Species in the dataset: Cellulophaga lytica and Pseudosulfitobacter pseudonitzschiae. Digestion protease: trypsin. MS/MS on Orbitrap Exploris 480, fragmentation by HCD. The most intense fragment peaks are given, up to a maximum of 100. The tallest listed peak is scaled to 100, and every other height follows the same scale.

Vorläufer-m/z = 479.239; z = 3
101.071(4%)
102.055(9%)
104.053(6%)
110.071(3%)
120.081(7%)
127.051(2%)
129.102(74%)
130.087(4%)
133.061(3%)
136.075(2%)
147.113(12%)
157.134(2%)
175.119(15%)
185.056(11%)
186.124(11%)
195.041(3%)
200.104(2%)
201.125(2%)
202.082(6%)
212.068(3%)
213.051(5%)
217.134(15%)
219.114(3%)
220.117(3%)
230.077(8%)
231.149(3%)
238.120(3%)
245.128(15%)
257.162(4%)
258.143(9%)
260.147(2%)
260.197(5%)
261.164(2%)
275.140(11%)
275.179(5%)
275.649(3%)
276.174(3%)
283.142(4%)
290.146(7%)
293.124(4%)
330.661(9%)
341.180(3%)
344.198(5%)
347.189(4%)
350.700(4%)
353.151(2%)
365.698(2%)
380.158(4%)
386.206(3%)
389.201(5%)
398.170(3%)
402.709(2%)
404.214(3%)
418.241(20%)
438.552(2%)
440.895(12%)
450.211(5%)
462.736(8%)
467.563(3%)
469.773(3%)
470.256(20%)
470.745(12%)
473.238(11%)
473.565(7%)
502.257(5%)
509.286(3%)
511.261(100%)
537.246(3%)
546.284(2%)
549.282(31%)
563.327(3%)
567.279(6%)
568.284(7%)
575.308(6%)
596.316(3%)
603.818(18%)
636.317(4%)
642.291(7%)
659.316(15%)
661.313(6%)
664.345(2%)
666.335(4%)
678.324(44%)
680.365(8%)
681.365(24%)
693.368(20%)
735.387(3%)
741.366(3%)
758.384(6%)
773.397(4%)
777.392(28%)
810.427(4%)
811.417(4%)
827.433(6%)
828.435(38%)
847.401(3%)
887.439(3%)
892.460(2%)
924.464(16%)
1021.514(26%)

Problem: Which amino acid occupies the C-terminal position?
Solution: Arginine, written R.

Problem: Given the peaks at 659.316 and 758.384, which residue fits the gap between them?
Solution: The residue mass of valine (V) is 99.068, which matches the gap of 99.068.

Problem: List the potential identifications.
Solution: {"DNGKPFVEMKDR": "99%"}

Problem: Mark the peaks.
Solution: y1 175.119 | y2 290.146 | y3 418.241 | y4 549.282 | y5 678.324 | y6 777.392 | y6(2+) 389.201 | y7 924.464 | y7(2+) 462.736 | y8 1021.514 | y8(2+) 511.261 | y9(2+) 575.308 | y10(2+) 603.818 | y11(3+) 440.895 | b2 230.077 | b6 659.316 | b7 758.384 | y5-H2O(2+) 330.661 | y8-H2O(2+) 502.257 | b2-H2O 212.068 | b2-NH3 213.051 | b4-NH3 398.170 | b6-NH3 642.291 | a2 202.082 | precursor-H2O(3+) 473.238 | precursor-NH3(3+) 473.565 | GK internal 186.124 | PF-CO internal 217.134 | PF internal 245.128 | PFV internal 344.198 | imm. E 102.055 | imm. M 104.053 | imm. F 120.081
Likely co-fragmented peptide: KFLYEQK (2+), giving y1 147.113 | y3 404.214 | y4 567.279 | y5 680.365 | b5 681.365 | y6 827.433